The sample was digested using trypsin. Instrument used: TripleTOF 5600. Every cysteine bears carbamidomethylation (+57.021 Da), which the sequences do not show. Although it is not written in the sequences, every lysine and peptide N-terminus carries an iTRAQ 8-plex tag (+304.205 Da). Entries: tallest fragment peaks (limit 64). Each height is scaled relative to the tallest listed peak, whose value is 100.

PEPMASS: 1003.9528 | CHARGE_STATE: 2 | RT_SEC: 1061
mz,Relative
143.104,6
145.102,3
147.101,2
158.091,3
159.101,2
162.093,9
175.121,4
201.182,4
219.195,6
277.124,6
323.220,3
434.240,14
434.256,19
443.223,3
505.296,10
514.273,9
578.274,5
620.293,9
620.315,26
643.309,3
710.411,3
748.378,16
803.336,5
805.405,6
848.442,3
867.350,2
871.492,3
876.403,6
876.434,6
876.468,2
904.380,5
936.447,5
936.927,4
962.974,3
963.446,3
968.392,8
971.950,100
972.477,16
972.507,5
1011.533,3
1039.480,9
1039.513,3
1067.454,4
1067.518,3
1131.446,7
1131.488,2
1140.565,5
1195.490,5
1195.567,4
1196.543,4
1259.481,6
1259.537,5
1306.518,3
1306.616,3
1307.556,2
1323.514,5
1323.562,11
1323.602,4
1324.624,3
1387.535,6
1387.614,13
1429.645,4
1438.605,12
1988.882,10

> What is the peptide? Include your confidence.
* EADQGAYTCEAM[+15.9949]NAR [high]

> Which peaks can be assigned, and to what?
971.950: precursor-CH4SO^2+ | 620.315: b3 | 434.256: b1 | 748.378: b4 | 1438.605: y13-CH4SO | 505.296: b2 | 514.273: y5-CH4SO | 968.392: y8 | 1131.446: y9 | 876.434: b6 | 805.405: b5 | 578.274: y5 | 1259.537: y11 | 1140.565: b8 | 175.121: y1 | 1429.645: b10 | 1039.513: b7 | 848.442: a6 | 158.091: y1-NH3 | 867.350: y7

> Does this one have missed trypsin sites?
The peptide contains none.

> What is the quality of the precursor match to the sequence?
+6.7 ppm, based on a calculated m/z of 1003.9461.